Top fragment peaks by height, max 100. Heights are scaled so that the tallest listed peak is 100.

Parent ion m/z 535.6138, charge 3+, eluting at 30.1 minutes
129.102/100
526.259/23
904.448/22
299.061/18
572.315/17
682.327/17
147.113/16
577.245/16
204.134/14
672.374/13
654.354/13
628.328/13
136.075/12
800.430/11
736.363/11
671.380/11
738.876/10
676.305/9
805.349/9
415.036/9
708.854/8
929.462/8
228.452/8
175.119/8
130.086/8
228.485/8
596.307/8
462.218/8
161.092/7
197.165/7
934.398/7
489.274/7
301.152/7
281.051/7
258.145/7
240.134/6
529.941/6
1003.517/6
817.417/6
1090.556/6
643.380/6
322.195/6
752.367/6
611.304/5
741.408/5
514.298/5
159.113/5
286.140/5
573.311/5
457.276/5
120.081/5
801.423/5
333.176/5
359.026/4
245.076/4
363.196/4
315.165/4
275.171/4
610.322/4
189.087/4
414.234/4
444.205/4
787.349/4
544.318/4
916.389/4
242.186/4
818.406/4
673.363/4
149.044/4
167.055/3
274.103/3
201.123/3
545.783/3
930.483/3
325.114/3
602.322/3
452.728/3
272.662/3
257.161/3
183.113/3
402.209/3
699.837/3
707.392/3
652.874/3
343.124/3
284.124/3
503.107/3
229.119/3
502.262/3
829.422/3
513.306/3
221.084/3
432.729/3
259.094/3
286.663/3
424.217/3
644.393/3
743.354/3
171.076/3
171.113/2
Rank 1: KIGDTSVSYKYTSR
ID confidence: 99%
Mods: none
Chemical formula: C70H113N19O24
Theoretical neutral mass: 1603.8206 Da
Bonds covered: 11 of 13
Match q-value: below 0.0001
From protein: Lamin-B1 (LMNB1, P20700)
Location: 474-487
Organism: Homo sapiens
Matched peaks: 175.119 [y(1)]; 363.196 [y(3)]; 526.259 [y(4)]; 654.354 [y(5)]; 817.417 [y(6)]; 904.448 [y(7)]; 452.728 [y(7)++]; 1003.517 [y(8)]; 502.262 [y(8)++]; 1090.556 [y(9)]; 545.783 [y(9)++]; 596.307 [y(10)++]; 682.327 [y(12)++]; 738.876 [y(13)++]; 242.186 [b(2)]; 414.234 [b(4)]; 258.145 [b(5)++]; 602.322 [b(6)]; 529.941 [prec-NH3+++]; 274.103 [int GDT]; 286.140 [int IGD]; 136.075 [immonium Y]
Another precursor seems to contribute: TSGRVAVEEVDEEGK, charge 3, m/z 535.60; its peaks: 147.113 [y(1)]; 189.087 [b(2)]; 204.134 [y(2)]; 333.176 [y(3)]; 402.209 [b(4)]; 462.218 [y(4)]; 572.315 [b(6)]; 577.245 [y(5)]; 671.380 [b(7)]; 800.430 [b(8)]; 929.462 [b(9)]; 934.398 [y(8)]

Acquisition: Sample: Homo sapiens. Pull-down of endogenously NeonGreen-tagged DNA polymerase theta (Polθ) from nuclear extracts of HEK-293T knock-in cells to identify its binding partners, compared with the same beads incubated in extracts of untagged parental HEK cells. The study addresses how Polθ repairs DNA double-strand breaks in mitosis and interacts with homologous recombination proteins; three independent experiments were analysed. Sample conditions: strain: HEK-293T; material: nuclear extract; extract: mNeonGreen-Trap immunoprecipitation. Digestion protease: trypsin. Instrument: Orbitrap Exploris 480, HCD.